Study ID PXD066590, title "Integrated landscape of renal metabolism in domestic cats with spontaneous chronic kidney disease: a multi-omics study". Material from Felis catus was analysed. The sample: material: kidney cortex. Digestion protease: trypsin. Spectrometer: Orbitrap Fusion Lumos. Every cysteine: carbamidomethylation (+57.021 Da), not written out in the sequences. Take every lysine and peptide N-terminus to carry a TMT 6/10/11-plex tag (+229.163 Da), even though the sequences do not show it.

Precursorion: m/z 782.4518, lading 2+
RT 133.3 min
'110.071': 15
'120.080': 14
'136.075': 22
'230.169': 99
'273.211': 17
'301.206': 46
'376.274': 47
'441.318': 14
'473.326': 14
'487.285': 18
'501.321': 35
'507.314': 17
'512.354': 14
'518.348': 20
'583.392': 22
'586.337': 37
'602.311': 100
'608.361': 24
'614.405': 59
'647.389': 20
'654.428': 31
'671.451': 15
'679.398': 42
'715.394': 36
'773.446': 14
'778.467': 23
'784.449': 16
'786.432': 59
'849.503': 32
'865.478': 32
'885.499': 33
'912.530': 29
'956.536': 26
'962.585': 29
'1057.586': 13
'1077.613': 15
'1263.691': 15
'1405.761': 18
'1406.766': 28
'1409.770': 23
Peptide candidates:
1) AWDIAVATMK (confident, 99%)
Mods: only the fixed ones
Molecular formula: C66[13C]8H120N14[15N]2O18S
Mass error: -0.4 ppm
Bonds covered: 9 of 9
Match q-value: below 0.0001
Organism: Felis catus
Measured neutral mass: 1562.889 Da
Residues whose order the peaks leave open: none
Peak assignments: [(230.17, "tag ion"), (273.21, "a1"), (301.21, "b1"), (376.27, "y1"), (487.29, "b2"), (507.31, "y2"), (602.31, "b3"), (608.36, "y3"), (679.40, "y4"), (715.39, "b4"), (773.45, "precursor-H2O^2"), (778.47, "y5"), (786.43, "b5"), (849.50, "y6"), (885.50, "b6"), (956.54, "b7"), (962.59, "y7"), (1057.59, "b8"), (1077.61, "y8"), (1263.69, "y9")]